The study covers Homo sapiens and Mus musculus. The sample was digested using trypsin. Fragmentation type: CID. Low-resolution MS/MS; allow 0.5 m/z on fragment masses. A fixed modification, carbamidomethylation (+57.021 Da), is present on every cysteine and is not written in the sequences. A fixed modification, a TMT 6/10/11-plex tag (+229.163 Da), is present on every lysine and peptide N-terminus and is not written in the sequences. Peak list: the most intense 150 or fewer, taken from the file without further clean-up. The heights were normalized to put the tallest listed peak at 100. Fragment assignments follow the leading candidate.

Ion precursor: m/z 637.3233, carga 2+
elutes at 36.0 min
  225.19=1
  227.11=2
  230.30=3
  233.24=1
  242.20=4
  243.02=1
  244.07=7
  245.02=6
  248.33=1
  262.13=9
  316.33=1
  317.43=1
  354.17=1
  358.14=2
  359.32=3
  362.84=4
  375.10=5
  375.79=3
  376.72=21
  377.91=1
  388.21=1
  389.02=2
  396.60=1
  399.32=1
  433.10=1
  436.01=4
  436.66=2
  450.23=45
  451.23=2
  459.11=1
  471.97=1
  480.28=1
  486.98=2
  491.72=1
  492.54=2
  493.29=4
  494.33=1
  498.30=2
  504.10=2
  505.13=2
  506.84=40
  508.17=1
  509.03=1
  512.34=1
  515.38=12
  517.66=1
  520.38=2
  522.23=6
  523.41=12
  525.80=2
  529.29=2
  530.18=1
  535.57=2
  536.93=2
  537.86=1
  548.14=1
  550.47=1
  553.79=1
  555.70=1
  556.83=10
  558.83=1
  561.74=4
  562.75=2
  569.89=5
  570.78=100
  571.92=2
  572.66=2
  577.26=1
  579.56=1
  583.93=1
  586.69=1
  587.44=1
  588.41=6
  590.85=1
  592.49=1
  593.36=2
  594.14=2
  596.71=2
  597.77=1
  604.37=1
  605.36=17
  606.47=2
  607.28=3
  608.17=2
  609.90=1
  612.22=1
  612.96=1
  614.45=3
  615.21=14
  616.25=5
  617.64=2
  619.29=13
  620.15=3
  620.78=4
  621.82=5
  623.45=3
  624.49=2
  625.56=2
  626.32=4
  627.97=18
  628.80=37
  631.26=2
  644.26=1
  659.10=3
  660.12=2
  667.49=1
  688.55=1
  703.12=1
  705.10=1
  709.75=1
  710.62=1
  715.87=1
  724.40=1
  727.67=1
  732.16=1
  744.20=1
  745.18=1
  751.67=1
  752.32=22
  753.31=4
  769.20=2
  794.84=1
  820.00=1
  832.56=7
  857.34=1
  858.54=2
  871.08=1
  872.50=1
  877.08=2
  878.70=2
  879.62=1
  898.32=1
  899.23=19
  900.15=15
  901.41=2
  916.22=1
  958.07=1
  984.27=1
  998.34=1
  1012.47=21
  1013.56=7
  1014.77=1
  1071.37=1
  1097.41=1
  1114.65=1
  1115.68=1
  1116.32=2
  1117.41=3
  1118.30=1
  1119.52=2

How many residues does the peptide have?
Number of residues: 8.

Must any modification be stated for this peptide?
No, there is none to report.

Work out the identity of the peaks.
- 262.13: y2 +QD
- 375.10: y3 +L
- 522.23: y4 +F
- 615.21: b3 +EQQ
- 752.32: b4 +H
- 376.72: b4^2
- 450.23: b5^2 +F
- 1012.47: b6 +L
- 506.84: b6^2
- 570.78: b7^2 +Q
- 244.07: y2-H2O
- 505.13: y4-NH3
- 628.80: parent-H2O^2
- 616.25: b3 iso1
- 753.31: b4 iso1
- 1013.56: b6 iso1

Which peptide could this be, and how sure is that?
EQQHFLQD - 99%

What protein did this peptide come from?
Spectrin beta chain, non-erythrocytic 2 (SPTBN2, O15020, Homo sapiens), residues 1279 to 1286; the same sequence is also encoded elsewhere (other genes: 1).

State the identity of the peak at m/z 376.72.
m/z 376.72: b4^2, the first 4 residues (EQQH), charge 2+.

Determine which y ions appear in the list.
y2, y3 and y4.